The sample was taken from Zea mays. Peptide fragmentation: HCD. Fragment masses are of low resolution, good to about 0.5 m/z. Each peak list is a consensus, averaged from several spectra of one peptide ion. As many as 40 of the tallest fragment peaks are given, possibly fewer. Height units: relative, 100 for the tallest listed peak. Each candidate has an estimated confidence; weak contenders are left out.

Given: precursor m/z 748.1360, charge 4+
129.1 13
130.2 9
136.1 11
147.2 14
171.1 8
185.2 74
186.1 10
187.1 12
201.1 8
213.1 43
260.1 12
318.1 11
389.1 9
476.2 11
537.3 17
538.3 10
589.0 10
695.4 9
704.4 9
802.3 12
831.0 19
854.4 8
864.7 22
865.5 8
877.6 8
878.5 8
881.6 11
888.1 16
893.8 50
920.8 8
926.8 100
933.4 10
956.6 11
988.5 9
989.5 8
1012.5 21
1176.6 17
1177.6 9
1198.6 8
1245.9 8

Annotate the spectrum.
129.1 (y1-18) | 147.2 (y1) | 185.2 (a2) | 213.1 (b2) | 260.1 (y2) | 389.1 (y3) | 476.2 (y4) | 589.0 (y10^2) | 704.4 (y6) | 831.0 (y22^3) | 864.7 (y23^3) | 888.1 (y16^2) | 893.8 (y24^3) | 926.8 (y25^3) | 933.4 (y8) | 956.6 (y17^2) | 1176.6 (y10) | 1177.6 (y10 iso1) | 1198.6 (b11-17) | 1245.9 (y22^2)

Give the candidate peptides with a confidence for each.
1. LVVSTSC(cam)SLMHTAVDLVNETKLDSEIK, almost certain, 99%

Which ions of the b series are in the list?
b2.

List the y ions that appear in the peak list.
y1, y2, y3, y4, y6, y8, y10, y16, y17, y22, y23, y24 and y25.

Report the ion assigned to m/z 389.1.
Peak at m/z 389.1, assigned y3: the last 3 residues (EIK), charge 1+.

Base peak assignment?
The identity of the m/z 926.8 peak is y25^3: the last 25 residues (VSTSCSLMHTAVDLVNETKLDSEIK), charge 3+.